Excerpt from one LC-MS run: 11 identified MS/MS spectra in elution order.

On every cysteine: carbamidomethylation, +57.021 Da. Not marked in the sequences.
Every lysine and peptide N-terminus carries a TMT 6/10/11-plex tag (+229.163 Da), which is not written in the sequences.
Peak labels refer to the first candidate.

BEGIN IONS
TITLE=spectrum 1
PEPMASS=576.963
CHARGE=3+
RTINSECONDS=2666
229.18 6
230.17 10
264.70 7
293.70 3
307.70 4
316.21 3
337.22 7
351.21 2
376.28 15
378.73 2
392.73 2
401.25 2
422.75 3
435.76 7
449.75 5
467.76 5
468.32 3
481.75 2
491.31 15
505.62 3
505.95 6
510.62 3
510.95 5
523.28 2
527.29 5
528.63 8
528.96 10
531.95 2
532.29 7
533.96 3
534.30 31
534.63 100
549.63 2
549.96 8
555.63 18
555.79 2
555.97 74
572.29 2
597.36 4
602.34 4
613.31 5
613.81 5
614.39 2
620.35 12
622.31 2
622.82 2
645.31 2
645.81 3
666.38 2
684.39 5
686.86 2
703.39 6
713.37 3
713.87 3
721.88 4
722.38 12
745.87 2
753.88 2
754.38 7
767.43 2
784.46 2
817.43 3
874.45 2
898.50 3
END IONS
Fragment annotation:
y1 +K: 376.28
y2 +D: 491.31
y3 +E: 620.35
b3 +RVE: 614.39
b3 2+: 307.70
b4 2+ +S: 351.21
b6 2+ +M(ox)N: 481.75
y3-H2O: 602.34
y4-CH4SO: 703.39
y5-CH4SO: 817.43
b2-NH3: 468.32
b3-NH3: 597.36
b4-NH3: 684.39
b5-CH4SO: 784.46
b6-CH4SO: 898.50
precursor-CH4SO 3+: 555.63
intact tag: 230.17
Candidate: RVESM(ox)NM(ox)EDK - 90%
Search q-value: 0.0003; Order not shown by the fragments: R1-E3, M5-N6

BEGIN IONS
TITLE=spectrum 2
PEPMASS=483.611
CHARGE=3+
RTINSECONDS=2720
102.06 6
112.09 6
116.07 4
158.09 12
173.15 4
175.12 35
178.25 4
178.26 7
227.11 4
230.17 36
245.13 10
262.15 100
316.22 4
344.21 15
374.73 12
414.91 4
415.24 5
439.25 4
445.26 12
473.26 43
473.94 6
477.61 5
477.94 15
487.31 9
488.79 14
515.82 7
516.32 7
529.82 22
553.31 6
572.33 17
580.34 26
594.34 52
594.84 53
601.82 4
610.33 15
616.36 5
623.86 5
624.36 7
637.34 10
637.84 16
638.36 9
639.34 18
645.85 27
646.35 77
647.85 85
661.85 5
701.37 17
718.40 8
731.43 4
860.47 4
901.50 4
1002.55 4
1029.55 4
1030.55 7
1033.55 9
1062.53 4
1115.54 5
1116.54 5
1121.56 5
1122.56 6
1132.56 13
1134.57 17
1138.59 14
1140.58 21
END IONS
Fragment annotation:
y1 +R: 175.12
y2 +S: 262.15
y4 2+ +KE: 374.73
y5 2+ +E: 439.25
y6 2+ +V: 488.79
y7 2+ +E: 553.31
b1 +N: 344.21
b2 +E: 473.26
b3 +V: 572.33
b4 +E: 701.37
b5 2+ +K: 529.82
b6 2+ +E: 594.34
y1-NH3: 158.09
y2-NH3: 245.13
y4-NH3: 731.43
y5-NH3: 860.47
a1: 316.22
a2: 445.26
precursor-H2O 3+: 477.61
int. EK: 487.31
int. EKE: 616.36
immonium E: 102.06
immonium R-NH3: 112.09
intact tag: 230.17
b6 2+ iso1: 594.84
Candidate: NEVEKESR - 99%
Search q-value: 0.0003; Order not shown by the fragments: none

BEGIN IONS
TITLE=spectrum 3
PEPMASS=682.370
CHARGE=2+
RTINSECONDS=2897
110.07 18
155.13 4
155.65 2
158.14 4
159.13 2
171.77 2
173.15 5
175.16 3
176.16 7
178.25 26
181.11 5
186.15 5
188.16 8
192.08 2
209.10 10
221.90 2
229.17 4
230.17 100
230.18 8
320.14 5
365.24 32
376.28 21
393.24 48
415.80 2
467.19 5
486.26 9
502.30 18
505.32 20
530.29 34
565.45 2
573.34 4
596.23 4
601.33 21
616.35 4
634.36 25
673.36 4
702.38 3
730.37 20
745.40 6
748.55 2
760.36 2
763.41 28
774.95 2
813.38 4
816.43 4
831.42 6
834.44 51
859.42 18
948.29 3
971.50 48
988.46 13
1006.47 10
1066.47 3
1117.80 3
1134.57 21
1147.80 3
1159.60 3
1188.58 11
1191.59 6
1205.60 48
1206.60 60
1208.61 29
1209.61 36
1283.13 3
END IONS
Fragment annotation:
y1 +K: 376.28
y2 +E: 505.32
y3 +E: 634.36
y4 +E: 763.41
y5 +A: 834.44
y6 +H: 971.50
y6 2+: 486.26
b1 +Y: 393.24
b2 +H: 530.29
b3 +A: 601.33
b4 +E: 730.37
b5 +E: 859.42
b6 +E: 988.46
y3-H2O: 616.35
y4-H2O: 745.40
y5-H2O: 816.43
a1: 365.24
a2: 502.30
a3: 573.34
a4: 702.38
a5: 831.42
precursor-H2O 2+: 673.36
int. HA-CO: 181.11
int. HA: 209.10
int. HAEE: 467.19
immonium H: 110.07
intact tag: 230.17
Candidate: YHAEEEK - 99%
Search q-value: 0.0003; Order not shown by the fragments: none

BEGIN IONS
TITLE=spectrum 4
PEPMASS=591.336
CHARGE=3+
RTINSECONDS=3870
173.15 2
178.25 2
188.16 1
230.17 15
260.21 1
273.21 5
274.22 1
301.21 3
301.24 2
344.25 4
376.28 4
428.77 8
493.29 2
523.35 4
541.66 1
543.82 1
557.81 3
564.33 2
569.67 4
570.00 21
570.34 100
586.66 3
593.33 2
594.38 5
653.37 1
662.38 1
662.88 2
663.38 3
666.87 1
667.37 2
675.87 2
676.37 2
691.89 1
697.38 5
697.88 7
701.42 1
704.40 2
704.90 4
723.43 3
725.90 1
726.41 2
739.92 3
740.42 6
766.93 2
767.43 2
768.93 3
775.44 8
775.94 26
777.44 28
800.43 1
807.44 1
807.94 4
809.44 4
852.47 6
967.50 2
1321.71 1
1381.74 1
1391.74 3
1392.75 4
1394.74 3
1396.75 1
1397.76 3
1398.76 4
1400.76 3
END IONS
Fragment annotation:
y1 +K: 376.28
y2 +F: 523.35
y3 +A: 594.38
y4 +E: 723.43
y5 +E: 852.47
y6 +D: 967.50
y7 2+ +K: 662.88
b1 +A: 301.21
a1: 273.21
precursor-CH4SO 3+: 570.00
intact tag: 230.17
y7 2+ iso1: 663.38
Candidate: AM(ox)KDEEAFK - 90%
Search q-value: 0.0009; Order not shown by the fragments: none

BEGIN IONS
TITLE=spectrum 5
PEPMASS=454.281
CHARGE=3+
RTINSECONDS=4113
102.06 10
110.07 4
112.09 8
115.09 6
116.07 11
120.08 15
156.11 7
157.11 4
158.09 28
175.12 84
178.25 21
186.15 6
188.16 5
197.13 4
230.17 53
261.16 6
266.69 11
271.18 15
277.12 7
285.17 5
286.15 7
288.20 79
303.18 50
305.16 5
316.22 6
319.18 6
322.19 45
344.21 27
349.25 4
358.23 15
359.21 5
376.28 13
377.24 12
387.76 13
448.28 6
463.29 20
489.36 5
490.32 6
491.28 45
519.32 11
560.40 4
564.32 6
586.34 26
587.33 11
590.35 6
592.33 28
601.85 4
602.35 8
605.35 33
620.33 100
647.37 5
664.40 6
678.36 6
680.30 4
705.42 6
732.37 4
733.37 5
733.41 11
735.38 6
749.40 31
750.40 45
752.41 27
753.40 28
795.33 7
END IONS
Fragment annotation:
y1 +R: 175.12
y2 2+ +K: 266.69
y4 2+ +LE: 387.76
b1 +E: 359.21
b3 +ID: 587.33
y1-H2O: 157.11
y1-NH3: 158.09
precursor-H2O 3+: 448.28
immonium E: 102.06
immonium R-NH3: 112.09
intact tag: 230.17
Candidate: EIDLEKR - 85%
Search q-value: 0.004; Order not shown by the fragments: I2-D3, L4-E5

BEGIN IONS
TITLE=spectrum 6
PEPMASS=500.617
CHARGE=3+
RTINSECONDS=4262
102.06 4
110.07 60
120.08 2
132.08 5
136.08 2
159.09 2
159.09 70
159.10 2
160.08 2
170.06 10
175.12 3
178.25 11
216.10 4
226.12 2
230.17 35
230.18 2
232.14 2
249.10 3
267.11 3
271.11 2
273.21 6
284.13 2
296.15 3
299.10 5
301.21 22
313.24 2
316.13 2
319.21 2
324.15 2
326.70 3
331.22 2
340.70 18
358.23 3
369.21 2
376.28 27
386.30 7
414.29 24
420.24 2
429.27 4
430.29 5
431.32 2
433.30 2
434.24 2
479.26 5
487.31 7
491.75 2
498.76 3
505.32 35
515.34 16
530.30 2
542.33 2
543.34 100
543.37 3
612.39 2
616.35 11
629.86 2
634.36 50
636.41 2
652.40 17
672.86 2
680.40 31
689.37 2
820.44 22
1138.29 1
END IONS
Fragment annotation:
y1 +K: 376.28
y2 +E: 505.32
y3 +E: 634.36
y4 +W: 820.44
y5 2+ +H: 479.26
b1 +A: 301.21
b2 +L: 414.29
b3 +E: 543.34
b4 +H: 680.40
b4 2+: 340.70
y2-H2O: 487.31
y3-H2O: 616.35
a1: 273.21
a2: 386.30
a3: 515.34
a4: 652.40
int. EH-H2O: 249.10
int. EH: 267.11
int. HW-CO: 296.15
int. WE: 316.13
int. HW: 324.15
immonium E: 102.06
immonium H: 110.07
immonium W: 159.09
intact tag: 230.17
Candidate: ALEHWEEK - 99%
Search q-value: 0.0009; Order not shown by the fragments: none

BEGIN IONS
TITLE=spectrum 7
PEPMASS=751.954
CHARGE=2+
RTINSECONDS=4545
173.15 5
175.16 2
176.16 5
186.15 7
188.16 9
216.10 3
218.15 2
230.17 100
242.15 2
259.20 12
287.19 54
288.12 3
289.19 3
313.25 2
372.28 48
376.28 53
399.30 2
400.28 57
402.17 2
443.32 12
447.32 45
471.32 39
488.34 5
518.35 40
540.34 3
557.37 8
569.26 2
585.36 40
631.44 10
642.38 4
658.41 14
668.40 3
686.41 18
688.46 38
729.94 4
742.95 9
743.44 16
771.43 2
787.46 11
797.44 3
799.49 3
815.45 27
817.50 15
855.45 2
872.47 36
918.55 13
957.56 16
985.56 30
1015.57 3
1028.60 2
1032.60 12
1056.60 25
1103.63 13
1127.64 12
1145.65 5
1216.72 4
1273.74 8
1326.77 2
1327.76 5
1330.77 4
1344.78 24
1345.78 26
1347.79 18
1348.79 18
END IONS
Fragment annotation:
y1 +K: 376.28
y2 +A: 447.32
y3 +A: 518.35
y4 +L: 631.44
y5 +G: 688.46
y6 +E: 817.50
y7 +T: 918.55
y8 +N: 1032.60
y9 +A: 1103.63
y10 +L: 1216.72
b1 +G: 287.19
b2 +L: 400.28
b3 +A: 471.32
b4 +N: 585.36
b5 +T: 686.41
b6 +E: 815.45
b7 +G: 872.47
b8 +L: 985.56
b9 +A: 1056.60
b10 +A: 1127.64
y6-H2O: 799.49
y8-NH3: 1015.57
b5-H2O: 668.40
b6-H2O: 797.44
b7-NH3: 855.45
a1: 259.20
a2: 372.28
a3: 443.32
a4: 557.37
a5: 658.41
a6: 787.46
a8: 957.56
a9: 1028.60
precursor-H2O 2+: 742.95
precursor-NH3 2+: 743.44
int. NT: 216.10
int. GLA: 242.15
int. TEG: 288.12
int. NTEG: 402.17
intact tag: 230.17
Candidate: GLANTEGLAAK - 99%
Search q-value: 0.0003; Order not shown by the fragments: none

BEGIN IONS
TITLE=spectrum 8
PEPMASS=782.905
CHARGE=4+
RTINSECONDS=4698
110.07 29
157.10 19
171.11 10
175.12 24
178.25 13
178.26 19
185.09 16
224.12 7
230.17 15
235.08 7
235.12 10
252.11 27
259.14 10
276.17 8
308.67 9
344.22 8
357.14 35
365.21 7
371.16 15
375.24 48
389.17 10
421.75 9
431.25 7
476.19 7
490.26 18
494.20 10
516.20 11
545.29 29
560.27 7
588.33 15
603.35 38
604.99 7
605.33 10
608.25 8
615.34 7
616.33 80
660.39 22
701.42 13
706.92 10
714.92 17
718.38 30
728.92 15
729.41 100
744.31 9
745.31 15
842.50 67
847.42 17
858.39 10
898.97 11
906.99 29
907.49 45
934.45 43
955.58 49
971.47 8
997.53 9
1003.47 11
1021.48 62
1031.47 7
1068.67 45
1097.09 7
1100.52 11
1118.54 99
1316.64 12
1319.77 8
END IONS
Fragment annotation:
y1 +R: 175.12
y2 +T: 276.17
y3 +V: 375.24
y4 +D: 490.26
y5 +I: 603.35
y6 +D: 718.38
y7 +E: 847.42
y8 +S: 934.45
y9 +S: 1021.48
y10 +P: 1118.54
y12 +PT: 1316.64
b1 +N: 344.22
b2 +S: 431.25
b3 +N: 545.29
b4 +A: 616.33
b5 +I: 729.41
b6 +I: 842.50
b7 +L: 955.58
b8 +L: 1068.67
b10 +HN: 1319.77
b10 2+: 660.39
b11 2+ +H: 728.92
b15 2+: 906.99
b15 3+: 604.99
y2-NH3: 259.14
y9-H2O: 1003.47
y10-H2O: 1100.52
b17-NH3 2+: 997.53
a4: 588.33
a5: 701.42
int. PS-CO: 157.10
int. PS: 185.09
int. HN-CO: 224.12
int. HP: 235.12
int. HN: 252.11
int. PSGD: 357.14
int. GDPT: 371.16
int. HNH: 389.17
int. PSSED: 516.20
immonium H: 110.07
intact tag: 230.17
b15 3+ iso1: 605.33
b15 2+ iso1: 907.49
Candidate: NSNAIILLHNHPSGDPTPSSEDIDVTR - 99%
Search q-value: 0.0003; Order not shown by the fragments: H9-N10, P12-D15, P16-T17

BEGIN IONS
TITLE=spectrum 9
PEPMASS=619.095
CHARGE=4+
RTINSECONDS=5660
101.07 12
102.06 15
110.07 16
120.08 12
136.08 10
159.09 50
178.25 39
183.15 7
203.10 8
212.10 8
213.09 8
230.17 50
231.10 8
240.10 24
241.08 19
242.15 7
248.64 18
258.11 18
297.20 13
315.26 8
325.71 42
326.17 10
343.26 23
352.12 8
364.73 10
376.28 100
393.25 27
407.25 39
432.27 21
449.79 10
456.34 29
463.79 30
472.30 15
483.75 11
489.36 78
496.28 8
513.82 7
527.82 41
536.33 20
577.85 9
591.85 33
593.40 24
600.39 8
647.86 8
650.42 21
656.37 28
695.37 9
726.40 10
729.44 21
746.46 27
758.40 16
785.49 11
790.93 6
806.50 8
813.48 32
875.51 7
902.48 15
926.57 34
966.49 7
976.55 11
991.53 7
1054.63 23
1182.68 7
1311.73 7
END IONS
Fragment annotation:
y1 +K: 376.28
y2 +L: 489.36
y4 +QE: 746.46
y5 +E: 875.51
y6 +T: 976.55
b1 +I: 343.26
b2 +I: 456.34
b3 +H: 593.40
b3 2+: 297.20
b4 +G: 650.42
b4 2+: 325.71
b5 +Y: 813.48
b5 2+: 407.25
b6 +L: 926.57
b6 2+: 463.79
b7 +Q: 1054.63
b7 2+: 527.82
b8 +Q: 1182.68
b8 2+: 591.85
b9 +E: 1311.73
b9 2+: 656.37
y3-H2O: 600.39
y4-NH3: 729.44
y4-H2O 2+: 364.73
b9-NH3 2+: 647.86
b11-H2O 2+: 790.93
a1: 315.26
a5: 785.49
int. TE-CO: 203.10
int. TE-H2O: 213.09
int. TE: 231.10
int. QE-H2O: 240.10
int. LQ: 242.15
int. QE: 258.11
immonium Q: 101.07
immonium E: 102.06
immonium H: 110.07
immonium Y: 136.08
immonium W: 159.09
intact tag: 230.17
Candidate: IIHGYLQQEWTEQELK - 99%
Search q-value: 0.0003; Order not shown by the fragments: Q13-E14

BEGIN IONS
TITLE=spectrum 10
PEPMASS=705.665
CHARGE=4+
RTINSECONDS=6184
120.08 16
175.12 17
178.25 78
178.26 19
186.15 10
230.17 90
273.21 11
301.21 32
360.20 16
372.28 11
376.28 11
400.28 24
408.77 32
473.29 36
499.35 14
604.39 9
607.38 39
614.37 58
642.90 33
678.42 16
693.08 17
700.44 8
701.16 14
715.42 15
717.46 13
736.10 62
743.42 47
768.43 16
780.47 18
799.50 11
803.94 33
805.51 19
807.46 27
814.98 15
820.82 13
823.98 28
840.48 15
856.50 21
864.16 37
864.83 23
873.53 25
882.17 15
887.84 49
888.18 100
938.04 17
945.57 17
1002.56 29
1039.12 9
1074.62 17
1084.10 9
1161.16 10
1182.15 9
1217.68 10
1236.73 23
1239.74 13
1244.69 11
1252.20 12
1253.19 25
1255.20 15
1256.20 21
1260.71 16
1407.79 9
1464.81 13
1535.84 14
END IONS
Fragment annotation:
y1 +R: 175.12
y4 +GAG: 360.20
y5 +K: 717.46
y6 2+ +V: 408.77
y7 +E: 945.57
y7 2+: 473.29
y8 +E: 1074.62
y10 +SV: 1260.71
y11 +F: 1407.79
y12 +G: 1464.81
y13 +A: 1535.84
y13 2+: 768.43
y14 2+ +A: 803.94
y16 2+ +LK: 1039.12
y16 3+: 693.08
y17 3+ +E: 736.10
y18 2+ +D: 1161.16
y19 3+ +V: 807.46
y20 3+ +V: 840.48
b1 +A: 301.21
b2 +V: 400.28
b3 +V: 499.35
b4 +D: 614.37
b5 +E: 743.42
b6 +L: 856.50
b7 2+ +K: 607.38
b8 2+ +A: 642.90
b9 2+ +A: 678.42
b11 2+ +GF: 780.47
b12 2+ +S: 823.98
b13 2+ +V: 873.53
b14 2+ +E: 938.04
b15 2+ +E: 1002.56
b17 3+ +VK: 820.82
y5-NH3: 700.44
y6-NH3: 799.50
b12-H2O 2+: 814.98
a1: 273.21
a2: 372.28
a5: 715.42
precursor-H2O 4+: 701.16
immonium F: 120.08
intact tag: 230.17
Candidate: AVVDELKAAGFSVEEVKGAGR - 99%
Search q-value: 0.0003; Order not shown by the fragments: G18-G20

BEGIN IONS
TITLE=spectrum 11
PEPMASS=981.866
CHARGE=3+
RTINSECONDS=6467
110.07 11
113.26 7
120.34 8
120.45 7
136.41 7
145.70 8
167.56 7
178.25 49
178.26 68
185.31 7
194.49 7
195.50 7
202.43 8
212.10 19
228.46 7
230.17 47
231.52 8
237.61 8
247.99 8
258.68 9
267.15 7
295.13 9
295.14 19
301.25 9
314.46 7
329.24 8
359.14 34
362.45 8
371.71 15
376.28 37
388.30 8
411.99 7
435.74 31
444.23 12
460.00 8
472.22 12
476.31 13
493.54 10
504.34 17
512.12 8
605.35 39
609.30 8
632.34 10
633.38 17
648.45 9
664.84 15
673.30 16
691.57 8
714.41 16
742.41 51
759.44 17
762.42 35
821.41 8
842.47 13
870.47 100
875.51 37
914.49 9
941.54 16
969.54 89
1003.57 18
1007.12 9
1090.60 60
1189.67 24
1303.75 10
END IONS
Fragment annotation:
y1 +K: 376.28
y2 +Q: 504.34
y3 +E: 633.38
y4 +E: 762.42
y5 +L: 875.51
y6 +Q: 1003.57
y7 +S: 1090.60
y8 +V: 1189.67
b1 +V: 329.24
b2 +F: 476.31
b3 +E: 605.35
b4 +H: 742.41
b4 2+: 371.71
b5 +Q: 870.47
b5 2+: 435.74
b6 +V: 969.54
b13 2+: 821.41
a1: 301.25
a4: 714.41
a5: 842.47
a6: 941.54
int. PGG: 212.10
int. PGGM(ox): 359.14
int. PGGM(ox)I: 472.22
immonium H: 110.07
intact tag: 230.17
Candidate: VFEHQVPGGM(ox)ISNLVSQLEEQK - 99%
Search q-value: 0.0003; Order not shown by the fragments: P7-N13

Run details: Source species: Desulfitobacterium hafniense DCB-2. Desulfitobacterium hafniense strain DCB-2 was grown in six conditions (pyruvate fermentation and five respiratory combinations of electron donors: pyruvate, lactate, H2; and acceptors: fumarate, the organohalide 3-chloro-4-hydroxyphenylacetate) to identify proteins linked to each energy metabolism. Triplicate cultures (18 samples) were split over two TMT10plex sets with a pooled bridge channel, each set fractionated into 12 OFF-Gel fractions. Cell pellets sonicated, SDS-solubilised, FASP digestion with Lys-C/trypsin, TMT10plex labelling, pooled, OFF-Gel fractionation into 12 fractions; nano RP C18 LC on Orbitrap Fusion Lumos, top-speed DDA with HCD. Sample details: strain: DCB-2; material: cells; extract: OFF-Gel peptide fraction; fraction: 03. For digestion, trypsin was used. How were the spectra acquired? On Orbitrap Fusion Lumos, using HCD.